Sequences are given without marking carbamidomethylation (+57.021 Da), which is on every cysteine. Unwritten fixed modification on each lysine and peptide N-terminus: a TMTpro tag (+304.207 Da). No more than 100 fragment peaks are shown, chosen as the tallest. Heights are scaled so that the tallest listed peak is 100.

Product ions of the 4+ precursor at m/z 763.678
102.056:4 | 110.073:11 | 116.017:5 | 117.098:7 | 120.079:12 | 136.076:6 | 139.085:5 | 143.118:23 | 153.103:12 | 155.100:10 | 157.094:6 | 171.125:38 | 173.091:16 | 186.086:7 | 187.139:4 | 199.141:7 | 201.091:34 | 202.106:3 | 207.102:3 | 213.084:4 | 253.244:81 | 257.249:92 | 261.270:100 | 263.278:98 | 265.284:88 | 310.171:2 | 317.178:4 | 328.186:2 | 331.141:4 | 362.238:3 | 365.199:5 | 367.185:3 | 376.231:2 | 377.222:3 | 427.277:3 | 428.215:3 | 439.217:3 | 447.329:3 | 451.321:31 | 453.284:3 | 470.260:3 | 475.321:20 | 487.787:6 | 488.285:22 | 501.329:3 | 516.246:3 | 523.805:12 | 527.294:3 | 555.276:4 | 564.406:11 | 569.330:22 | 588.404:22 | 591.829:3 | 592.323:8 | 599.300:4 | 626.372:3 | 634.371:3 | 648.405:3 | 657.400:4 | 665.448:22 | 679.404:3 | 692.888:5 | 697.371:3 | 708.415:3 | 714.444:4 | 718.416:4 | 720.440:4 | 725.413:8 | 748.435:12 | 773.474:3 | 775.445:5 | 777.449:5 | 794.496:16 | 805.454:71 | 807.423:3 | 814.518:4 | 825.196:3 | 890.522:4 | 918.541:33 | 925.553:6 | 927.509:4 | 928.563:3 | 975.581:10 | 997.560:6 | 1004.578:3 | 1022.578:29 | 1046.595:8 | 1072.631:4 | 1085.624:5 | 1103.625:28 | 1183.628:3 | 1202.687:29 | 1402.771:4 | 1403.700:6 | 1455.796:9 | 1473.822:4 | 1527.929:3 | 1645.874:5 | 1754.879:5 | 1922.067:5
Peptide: GLLCGLGAGVAEAVVVVCPMETIK
Confidence: 0.99
Calculated monoisotopic mass: 3050.6828 Da
Bonds covered: 18 of 23
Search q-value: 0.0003
Neutral mass: 3050.683 Da
Order taken from the database: A11-E12, V14-C18
Peak annotations: 805.454 = b5, 918.541 = b6, 451.321 = y1, 1022.578 = y6, 1202.687 = b10, 1103.625 = b9, 665.448 = y3, 588.404 = b3, 475.321 = b2, 794.496 = y4, 748.435 = b4, 564.406 = y2, 975.581 = b7, 1455.796 = b13-H2O, 1046.595 = b8, 186.086 = int. GAG, 925.553 = y5, 1085.624 = b9-H2O, 1402.771 = b12, 1473.822 = b13, 720.440 = a4, 102.056 = Imm-E, 362.238 = b1, 1004.578 = y6-H2O, 447.329 = a2

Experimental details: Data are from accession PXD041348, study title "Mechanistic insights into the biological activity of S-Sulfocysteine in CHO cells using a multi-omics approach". Organism(s): Cricetulus griseus. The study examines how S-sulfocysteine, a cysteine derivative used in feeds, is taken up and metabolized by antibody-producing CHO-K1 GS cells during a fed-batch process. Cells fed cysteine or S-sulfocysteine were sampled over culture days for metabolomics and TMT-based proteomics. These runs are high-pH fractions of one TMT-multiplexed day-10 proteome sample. Sample details: run type: fraction series; strain: CHO-K1 GS; material: cells; extract: tryptic peptides, high pH reversed-phase fraction; fraction: fraction 1. The digesting enzyme was trypsin. The spectra were recorded on timsTOF Pro.